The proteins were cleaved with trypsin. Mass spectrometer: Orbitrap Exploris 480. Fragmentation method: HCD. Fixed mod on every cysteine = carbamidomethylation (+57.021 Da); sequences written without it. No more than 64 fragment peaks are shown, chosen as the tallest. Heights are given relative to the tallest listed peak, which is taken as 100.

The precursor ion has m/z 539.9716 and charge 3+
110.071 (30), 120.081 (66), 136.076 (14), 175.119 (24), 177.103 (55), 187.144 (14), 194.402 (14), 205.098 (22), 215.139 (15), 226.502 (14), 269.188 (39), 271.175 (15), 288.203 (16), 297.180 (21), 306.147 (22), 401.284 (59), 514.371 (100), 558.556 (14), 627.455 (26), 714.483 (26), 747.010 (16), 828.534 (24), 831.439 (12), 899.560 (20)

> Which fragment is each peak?
y1 at 175.12, y2 at 288.20, y3 at 401.28, y4 at 514.37, y5 at 627.46, y6 at 714.48, y7 at 828.53, y8 at 899.56, b2 at 205.10, b3 at 306.15, y2-NH3 at 271.18, a2 at 177.10, int TL-CO at 187.14, int TL at 215.14, immonium F at 120.08

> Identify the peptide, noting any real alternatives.
GFTLNDAANSLLIIR [99%]